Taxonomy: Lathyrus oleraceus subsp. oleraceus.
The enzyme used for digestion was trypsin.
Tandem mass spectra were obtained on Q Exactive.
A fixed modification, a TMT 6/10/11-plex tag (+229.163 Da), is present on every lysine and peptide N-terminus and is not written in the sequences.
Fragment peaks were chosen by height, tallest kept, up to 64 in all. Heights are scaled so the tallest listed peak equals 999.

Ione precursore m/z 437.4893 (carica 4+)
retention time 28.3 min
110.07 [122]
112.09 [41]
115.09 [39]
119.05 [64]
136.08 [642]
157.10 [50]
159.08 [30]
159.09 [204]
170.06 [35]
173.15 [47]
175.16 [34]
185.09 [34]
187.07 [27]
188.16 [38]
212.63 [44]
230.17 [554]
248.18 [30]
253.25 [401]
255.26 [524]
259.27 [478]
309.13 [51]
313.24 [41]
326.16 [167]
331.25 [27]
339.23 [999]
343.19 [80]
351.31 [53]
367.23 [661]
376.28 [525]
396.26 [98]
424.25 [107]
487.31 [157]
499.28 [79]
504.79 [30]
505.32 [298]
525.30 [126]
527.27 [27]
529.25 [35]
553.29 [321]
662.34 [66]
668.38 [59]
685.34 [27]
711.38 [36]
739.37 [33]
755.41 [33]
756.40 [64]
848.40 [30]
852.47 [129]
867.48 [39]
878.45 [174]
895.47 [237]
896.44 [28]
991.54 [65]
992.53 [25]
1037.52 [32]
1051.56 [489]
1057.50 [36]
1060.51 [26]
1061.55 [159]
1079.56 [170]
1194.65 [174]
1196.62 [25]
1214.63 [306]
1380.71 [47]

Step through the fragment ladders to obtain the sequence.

The precursor is at m/z 437.4893, its charge is 4+, and its neutral mass is 1745.928 Da.

y fragments, read from the C-terminus, starting with one water and one proton (19.018):
y1 376.28: +357.26 = K(+229.16)
y2 505.32: +129.04 = E
y3 668.38: +163.06 = Y
y4 755.41: +87.03 = S
y5 852.47: +97.06 = P
y7 1194.65: +342.18 = possibly R + W (order not shown)
y? 1380.71: +186.06 = possibly W, or A + D, or E + G (order not shown)
What remains between the final y ion and the whole peptide (MH+)? 366.23 = H with the terminal +229.16

b series from the N-terminal end, starting value H+ (1.007):
b1 367.23: +366.22 = H with the terminal +229.16
b2 424.25: +57.02 = G
b3 553.29: +129.04 = E
b4 739.37: +186.08 = W
b5 895.47: +156.10 = R
b6 992.53: +97.06 = P
b7 1079.56: +87.03 = S
The gap from the last b ion to the whole peptide (MH+, less water) is 649.36, which corresponds to a gap, left open

The assignment is HGEWRPSYEK, and calculation gives its mass as 1745.925 Da.

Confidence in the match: 99%
Marked peaks: 339.23 a1; 367.23 b1; 136.08 immonium Y; 230.17 intact tag; 376.28 y1; 1051.56 a7; 553.29 b3; 505.32 y2; 895.47 b5; 159.09 immonium W; 1194.65 y7; 878.45 b5-NH3; 1079.56 b7; 1061.55 b7-H2O; 487.31 y2-H2O; 852.47 y5; 525.30 a3; 110.07 immonium H; 424.25 b2; 396.26 a2; 343.19 int(WR); 662.34 y8(2+); 991.54 y6-NH3; 668.38 y3; 157.10 int(PS-CO); 1380.71 y9; 212.63 b2(2+); 112.09 immonium R-NH3; 867.48 a5; 711.38 a4; 529.25 int(GEWR); 185.09 int(PS); 739.37 b4; 755.41 y4; 159.08 int(GE-CO); 504.79 y6(2+); 527.27 int(WRPS); 187.07 int(GE); 992.53 b6